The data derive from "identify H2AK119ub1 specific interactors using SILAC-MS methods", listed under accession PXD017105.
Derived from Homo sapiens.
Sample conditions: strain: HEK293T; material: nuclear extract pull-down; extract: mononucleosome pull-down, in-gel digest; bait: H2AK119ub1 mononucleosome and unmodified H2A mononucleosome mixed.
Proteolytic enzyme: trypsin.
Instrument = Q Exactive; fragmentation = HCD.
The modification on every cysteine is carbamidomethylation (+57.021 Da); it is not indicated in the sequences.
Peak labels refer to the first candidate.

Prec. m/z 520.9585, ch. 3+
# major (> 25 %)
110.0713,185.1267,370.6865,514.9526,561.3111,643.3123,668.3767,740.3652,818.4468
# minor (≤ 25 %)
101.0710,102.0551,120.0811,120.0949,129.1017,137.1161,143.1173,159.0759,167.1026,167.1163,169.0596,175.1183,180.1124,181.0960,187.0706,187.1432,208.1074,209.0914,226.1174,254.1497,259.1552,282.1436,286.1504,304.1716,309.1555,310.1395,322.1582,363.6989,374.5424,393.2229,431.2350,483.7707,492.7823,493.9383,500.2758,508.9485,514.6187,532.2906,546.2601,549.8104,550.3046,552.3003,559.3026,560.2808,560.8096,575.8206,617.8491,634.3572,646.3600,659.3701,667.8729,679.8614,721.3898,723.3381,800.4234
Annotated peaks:
ion	m/z
y1	185.1267
y3	393.2229
y5	634.3572
y6	721.3898
y7	818.4468
y8++	492.7823
y9++	561.3111
y10++	617.8491
y11++	668.3767
b2	226.1174
y1-H2O	167.1163
y2-H2O	304.1716
y9-H2O++	552.3003
y11-H2O++	659.3701
b2-H2O	208.1074
b2-NH3	209.0914
b3-H2O	309.1555
b3-NH3	310.1395
b5-H2O	559.3026
b5-NH3	560.2808
b6-NH3++	363.6989
b10-H2O++	575.8206
b12-H2O++	679.8614
a1	101.0710
precursor-H2O+++	514.9526
H immonium	110.0713
Candidate sequences:
- QPTLHR[+10.0083]PSIQAHR[+10.0083], very high, 99%
Modifications: a heavy SILAC label on R6 and a heavy SILAC label on R13 | Molecular formula: C54[13C]12H109N17[15N]8O18 | Calculated monoisotopic mass: 1559.8548 Da | Backbone bonds with an ion: 9 of 12 | From protein: DNA-directed RNA polymerase I subunit RPA1 (POLR1A, O95602) | Position in protein: 553-565 | Observed mass: 1559.854 Da | Stretches of unproven order: Q1-P2, I9-Q10, A11-H12